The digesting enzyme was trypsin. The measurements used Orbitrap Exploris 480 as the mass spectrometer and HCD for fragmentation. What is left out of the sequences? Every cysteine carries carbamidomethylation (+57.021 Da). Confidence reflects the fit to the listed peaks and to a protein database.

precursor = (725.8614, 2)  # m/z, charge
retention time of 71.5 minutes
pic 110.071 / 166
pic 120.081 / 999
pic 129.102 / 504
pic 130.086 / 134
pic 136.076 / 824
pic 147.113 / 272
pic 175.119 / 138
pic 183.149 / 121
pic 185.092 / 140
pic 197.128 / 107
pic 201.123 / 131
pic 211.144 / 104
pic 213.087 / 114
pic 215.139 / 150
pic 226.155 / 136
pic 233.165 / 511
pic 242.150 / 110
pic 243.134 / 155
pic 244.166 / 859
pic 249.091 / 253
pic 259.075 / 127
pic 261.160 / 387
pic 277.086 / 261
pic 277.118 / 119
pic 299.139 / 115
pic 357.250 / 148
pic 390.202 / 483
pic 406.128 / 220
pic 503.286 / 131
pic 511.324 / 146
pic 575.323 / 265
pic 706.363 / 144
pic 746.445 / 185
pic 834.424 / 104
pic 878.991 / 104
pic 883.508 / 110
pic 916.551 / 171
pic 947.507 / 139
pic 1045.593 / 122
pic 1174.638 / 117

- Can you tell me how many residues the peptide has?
  It contains 12 residues.

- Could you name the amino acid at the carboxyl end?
  Lysine (K)

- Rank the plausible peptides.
  1) M[Oxidation]EEEGIFELLPK	99%

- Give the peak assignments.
  120.081 imm. F
244.166 y2
129.102 y1-H2O
147.113 y1
277.086 b2
249.091 a2
406.128 b3
746.445 y6
916.551 y8
243.134 internal-EL
215.139 internal-EL-CO
357.250 y3
226.155 y2-H2O
130.086 y1-NH3
259.075 b2-H2O
1045.593 y9
183.149 internal-LP-CO
277.118 internal-FE
1174.638 y10
213.087 b2-CH4SO
211.144 internal-LP
Likely co-fragmented peptide: FLEIIQMPLM[Oxidation]AK, charge 2, m/z 725.40; its peaks: b2 261.160, b3 390.202, b4 503.286, y5 575.323, y6 706.363, y7 834.424, y8 947.507